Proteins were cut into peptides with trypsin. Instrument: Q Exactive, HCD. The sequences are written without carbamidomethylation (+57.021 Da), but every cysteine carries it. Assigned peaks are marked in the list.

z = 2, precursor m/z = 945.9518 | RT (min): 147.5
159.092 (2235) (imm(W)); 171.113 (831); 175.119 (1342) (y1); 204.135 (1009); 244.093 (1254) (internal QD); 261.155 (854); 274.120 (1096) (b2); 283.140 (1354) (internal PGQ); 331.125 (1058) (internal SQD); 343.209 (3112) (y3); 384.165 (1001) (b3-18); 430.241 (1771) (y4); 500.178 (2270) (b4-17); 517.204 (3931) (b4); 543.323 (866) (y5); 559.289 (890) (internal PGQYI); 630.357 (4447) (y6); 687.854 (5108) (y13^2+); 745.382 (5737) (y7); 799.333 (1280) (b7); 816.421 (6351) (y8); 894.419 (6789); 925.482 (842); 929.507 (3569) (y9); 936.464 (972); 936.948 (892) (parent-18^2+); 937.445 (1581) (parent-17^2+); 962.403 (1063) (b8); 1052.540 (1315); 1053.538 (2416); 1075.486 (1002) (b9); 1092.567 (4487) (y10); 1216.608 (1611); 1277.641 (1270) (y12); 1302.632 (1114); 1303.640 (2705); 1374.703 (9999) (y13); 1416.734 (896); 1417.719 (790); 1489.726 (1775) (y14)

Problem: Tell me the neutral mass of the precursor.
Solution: By the relation M = (m/z − 1.00728) × 2, M is 1889.889 Da.

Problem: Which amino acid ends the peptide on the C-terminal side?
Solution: R, arginine.

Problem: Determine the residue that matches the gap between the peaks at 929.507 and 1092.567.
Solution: The peaks are 163.060 apart, matching tyrosine (Y) with residue mass 163.063.

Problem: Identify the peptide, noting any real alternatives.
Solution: WSQDPGQYIAN[+0.9840]SLSPAR (prob. 99%)

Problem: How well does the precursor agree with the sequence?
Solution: Referenced to the computed m/z of 945.9527, the error is -0.9 ppm.

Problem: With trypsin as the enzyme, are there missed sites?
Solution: No.

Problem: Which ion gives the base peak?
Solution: The peak at m/z 1374.703 is assigned to y13, which represents the last 13 residues (PGQYIANSLSPAR), charge 1+.